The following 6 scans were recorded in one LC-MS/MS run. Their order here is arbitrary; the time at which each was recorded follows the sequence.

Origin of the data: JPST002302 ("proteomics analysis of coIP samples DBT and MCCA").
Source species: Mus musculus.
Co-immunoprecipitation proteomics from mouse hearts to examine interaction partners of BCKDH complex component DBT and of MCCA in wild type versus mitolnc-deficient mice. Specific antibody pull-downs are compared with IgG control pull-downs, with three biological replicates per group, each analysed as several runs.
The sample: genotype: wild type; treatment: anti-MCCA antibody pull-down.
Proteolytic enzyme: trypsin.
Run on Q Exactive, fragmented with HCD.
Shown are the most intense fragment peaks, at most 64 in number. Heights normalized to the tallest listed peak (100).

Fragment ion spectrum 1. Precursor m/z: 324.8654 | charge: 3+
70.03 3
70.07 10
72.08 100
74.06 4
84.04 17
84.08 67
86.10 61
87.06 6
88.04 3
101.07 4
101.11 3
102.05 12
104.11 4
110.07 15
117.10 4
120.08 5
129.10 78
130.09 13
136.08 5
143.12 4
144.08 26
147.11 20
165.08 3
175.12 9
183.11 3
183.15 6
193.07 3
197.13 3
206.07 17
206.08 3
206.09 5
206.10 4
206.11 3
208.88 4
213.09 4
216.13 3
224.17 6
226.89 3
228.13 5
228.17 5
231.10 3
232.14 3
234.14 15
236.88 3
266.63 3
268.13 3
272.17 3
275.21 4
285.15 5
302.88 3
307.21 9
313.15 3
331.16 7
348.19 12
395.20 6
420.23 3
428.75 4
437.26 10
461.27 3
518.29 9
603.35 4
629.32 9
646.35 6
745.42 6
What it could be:
1. VKVQGLNSK (99%)
Labelled peaks: 147.11 y1, 74.06 y1++, 234.14 y2, 348.19 y3, 461.27 y4, 518.29 y5, 646.35 y6, 745.42 y7, 437.26 y8++, 228.17 b2, 129.10 y1-H2O, 130.09 y1-NH3, 216.13 y2-H2O, 331.16 y3-NH3, 629.32 y6-NH3, 428.75 y8-NH3++, 228.13 int(VQ), 285.15 int(VQG), 72.08 immonium V, 84.04 immonium Q-NH3, 84.08 immonium K-NH3, 86.10 immonium L/I, 87.06 immonium N, 101.07 immonium Q, 101.11 immonium K
tR = 7.6 min

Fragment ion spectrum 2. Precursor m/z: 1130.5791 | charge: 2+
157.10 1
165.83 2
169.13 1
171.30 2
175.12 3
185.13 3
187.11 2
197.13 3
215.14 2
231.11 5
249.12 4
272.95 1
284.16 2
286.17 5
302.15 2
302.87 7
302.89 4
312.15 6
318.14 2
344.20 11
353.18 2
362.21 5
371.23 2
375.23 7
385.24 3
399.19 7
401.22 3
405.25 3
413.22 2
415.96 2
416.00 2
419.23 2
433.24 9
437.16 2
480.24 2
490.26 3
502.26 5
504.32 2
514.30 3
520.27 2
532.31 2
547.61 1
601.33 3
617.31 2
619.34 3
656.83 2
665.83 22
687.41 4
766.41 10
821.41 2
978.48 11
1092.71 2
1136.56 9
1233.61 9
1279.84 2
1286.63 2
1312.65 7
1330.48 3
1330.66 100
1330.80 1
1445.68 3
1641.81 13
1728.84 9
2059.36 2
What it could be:
1. FTLAVSPVDPPGTPDYIDVTR (99%)
Labelled peaks: 175.12 y1, 375.23 y3, 490.26 y4, 766.41 y6, 978.48 y8, 1136.56 y10, 1233.61 y11, 617.31 y11++, 1330.66 y12, 665.83 y12++, 1445.68 y13, 1641.81 y15, 821.41 y15++, 1728.84 y16, 249.12 b2, 362.21 b3, 433.24 b4, 532.31 b5, 619.34 b6, 1312.65 y12-H2O, 656.83 y12-H2O++, 231.11 b2-H2O, 344.20 b3-H2O, 514.30 b5-H2O, 601.33 b6-H2O, 405.25 a4, 504.32 a5, 169.13 int(PV-CO), 185.13 int(LA), 187.11 int(VS), 197.13 int(PV), 215.14 int(TL), 284.16 int(VSP), 286.17 int(TLA), 312.15 int(PVD), 353.18 int(PPGT), 371.23 int(LAVS), 385.24 int(TLAV), 399.19 int(SPVD)
tR = 31.5 min

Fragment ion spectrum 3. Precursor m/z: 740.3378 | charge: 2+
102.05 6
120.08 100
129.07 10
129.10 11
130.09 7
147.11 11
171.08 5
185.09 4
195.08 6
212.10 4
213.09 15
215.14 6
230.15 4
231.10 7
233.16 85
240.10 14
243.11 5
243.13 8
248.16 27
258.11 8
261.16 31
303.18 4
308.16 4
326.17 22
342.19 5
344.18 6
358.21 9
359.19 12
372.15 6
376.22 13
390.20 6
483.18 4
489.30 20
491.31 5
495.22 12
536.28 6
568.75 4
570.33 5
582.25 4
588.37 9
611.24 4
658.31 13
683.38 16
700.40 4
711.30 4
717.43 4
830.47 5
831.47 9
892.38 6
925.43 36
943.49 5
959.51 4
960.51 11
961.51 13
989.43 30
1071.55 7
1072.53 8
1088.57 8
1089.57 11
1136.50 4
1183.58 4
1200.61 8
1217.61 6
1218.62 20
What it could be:
1. ETLFPSM[+15.9949]PEEQR (90%)
Labelled peaks: 303.18 y2, 658.31 y5, 892.38 y7, 989.43 y8, 495.22 y8++, 1136.50 y9, 568.75 y9++, 231.10 b2, 344.18 b3, 925.43 y8-CH4SO, 213.09 b2-H2O, 326.17 b3-H2O, 102.05 a1, 120.08 immonium F
tR = 18.9 min

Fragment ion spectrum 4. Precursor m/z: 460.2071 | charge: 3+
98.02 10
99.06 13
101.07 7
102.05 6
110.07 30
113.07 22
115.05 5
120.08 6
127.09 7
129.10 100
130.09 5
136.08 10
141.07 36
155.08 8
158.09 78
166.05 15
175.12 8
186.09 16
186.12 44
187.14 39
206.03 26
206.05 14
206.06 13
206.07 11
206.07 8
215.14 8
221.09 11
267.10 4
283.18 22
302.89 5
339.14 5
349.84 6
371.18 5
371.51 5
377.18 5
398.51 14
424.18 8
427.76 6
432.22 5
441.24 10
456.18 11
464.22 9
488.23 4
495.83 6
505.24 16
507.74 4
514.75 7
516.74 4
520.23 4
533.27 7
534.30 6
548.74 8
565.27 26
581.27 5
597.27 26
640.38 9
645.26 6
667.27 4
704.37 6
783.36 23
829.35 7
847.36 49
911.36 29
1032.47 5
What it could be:
1. NAPGKPM[+15.9949]REDTM[+15.9949] (99%)
Labelled peaks: 166.05 y1, 267.10 y2, 667.27 y5, 911.36 y7, 456.18 y7++, 520.23 y8++, 548.74 y9++, 597.27 y10++, 398.51 y10+++, 186.09 b2, 847.36 y7-CH4SO, 424.18 y7-CH4SO++, 488.23 y8-CH4SO++, 1032.47 y9-CH4SO, 516.74 y9-CH4SO++, 565.27 y10-CH4SO++, 158.09 a2, 283.18 int(PGK), 645.26 int(PM[+15.9949]RED), 102.05 immonium E
tR = 5.0 min

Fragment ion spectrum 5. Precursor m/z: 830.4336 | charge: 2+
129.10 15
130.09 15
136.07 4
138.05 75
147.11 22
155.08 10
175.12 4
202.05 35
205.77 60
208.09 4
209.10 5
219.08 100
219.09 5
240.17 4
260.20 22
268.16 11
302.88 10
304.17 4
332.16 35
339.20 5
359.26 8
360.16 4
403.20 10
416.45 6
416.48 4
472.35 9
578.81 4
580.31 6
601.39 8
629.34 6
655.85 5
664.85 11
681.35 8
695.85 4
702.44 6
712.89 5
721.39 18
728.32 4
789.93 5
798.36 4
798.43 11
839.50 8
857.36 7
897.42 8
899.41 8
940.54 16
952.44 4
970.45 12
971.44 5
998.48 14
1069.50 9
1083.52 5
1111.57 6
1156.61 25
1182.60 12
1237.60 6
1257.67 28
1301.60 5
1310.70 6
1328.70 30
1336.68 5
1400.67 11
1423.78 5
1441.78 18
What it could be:
1. AM[+15.9949]IATSETHTELVIK (99%)
Labelled peaks: 147.11 y1, 260.20 y2, 359.26 y3, 472.35 y4, 601.39 y5, 702.44 y6, 839.50 y7, 940.54 y8, 1156.61 y10, 578.81 y10++, 1257.67 y11, 629.34 y11++, 1328.70 y12, 664.85 y12++, 1441.78 y13, 721.39 y13++, 219.08 b2, 332.16 b3, 403.20 b4, 1301.60 b12, 1400.67 b13, 129.10 y1-H2O, 130.09 y1-NH3, 1310.70 y12-H2O, 655.85 y12-H2O++, 1423.78 y13-H2O, 155.08 b2-CH4SO, 268.16 b3-CH4SO, 339.20 b4-CH4SO, 1237.60 b12-CH4SO, 304.17 a3, 798.43 precursor-CH4SO++
tR = 15.9 min

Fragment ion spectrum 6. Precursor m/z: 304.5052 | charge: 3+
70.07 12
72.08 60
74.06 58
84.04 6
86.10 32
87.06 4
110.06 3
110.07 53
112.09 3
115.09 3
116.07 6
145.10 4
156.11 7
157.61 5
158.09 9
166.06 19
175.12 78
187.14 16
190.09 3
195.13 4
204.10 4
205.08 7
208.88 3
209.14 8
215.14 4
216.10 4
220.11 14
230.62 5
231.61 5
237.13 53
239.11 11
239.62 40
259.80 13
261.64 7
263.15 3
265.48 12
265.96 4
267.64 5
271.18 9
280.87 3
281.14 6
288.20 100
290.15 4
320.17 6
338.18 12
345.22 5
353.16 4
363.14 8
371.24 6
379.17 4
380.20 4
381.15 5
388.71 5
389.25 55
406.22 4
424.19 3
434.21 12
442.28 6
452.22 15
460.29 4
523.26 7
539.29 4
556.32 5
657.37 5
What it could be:
1. VHTNATIR (99%)
Labelled peaks: 175.12 y1, 288.20 y2, 389.25 y3, 195.13 y3++, 460.29 y4, 237.13 b2, 338.18 b3, 452.22 b4, 523.26 b5, 158.09 y1-NH3, 271.18 y2-NH3, 371.24 y3-H2O, 442.28 y4-H2O, 556.32 y5-H2O, 657.37 y6-H2O, 320.17 b3-H2O, 434.21 b4-H2O, 209.14 a2, 187.14 int(TI-CO), 215.14 int(TI), 216.10 int(TN), 239.11 int(HT), 353.16 int(HTN), 424.19 int(HTNA), 72.08 immonium V, 74.06 immonium T, 86.10 immonium L/I, 87.06 immonium N, 110.07 immonium H, 112.09 immonium R-NH3
tR = 5.5 min